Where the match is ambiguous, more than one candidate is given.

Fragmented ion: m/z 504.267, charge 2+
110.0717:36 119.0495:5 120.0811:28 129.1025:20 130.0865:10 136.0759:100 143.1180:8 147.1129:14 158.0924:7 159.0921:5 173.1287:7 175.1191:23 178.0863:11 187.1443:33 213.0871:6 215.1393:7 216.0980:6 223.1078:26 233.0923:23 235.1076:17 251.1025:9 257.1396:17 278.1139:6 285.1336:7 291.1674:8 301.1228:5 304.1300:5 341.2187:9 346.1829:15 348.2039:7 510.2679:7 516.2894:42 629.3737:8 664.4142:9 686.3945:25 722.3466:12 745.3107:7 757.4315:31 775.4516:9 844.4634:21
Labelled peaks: y1 = 175.1191, y4 = 346.1829, y6 = 516.2894, y7 = 629.3737, y8 = 686.3945, y9 = 757.4315, y10 = 844.4634, b2 = 251.1025, y1-NH3 = 158.0924, b2-H2O = 233.0923, b3-H2O = 304.1300, a2 = 223.1078, int SAG = 216.0980, int GLGL = 341.2187, immonium Y = 136.0759
Possible sequences: {"YSAGLGLGGGR": "99%"}
PTMs: none
Intensity explained: 54%
Bonds covered: 7 of 10
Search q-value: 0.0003
Measured neutral mass: 1006.519 Da
Residues the ladder does not order: G6-L7

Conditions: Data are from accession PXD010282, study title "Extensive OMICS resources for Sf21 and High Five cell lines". Species listed for the study: Spodoptera frugiperda and Trichoplusia ni. Recorded for this sample: strain: Sf21; material: cells; extract: tryptic peptides, high pH reversed-phase prefractionated; method: MaxQuant Andromeda peak list, HCD FTMS. Digestion: trypsin. Fragment peaks have been charge-reduced to 1+ wherever their charge could be determined.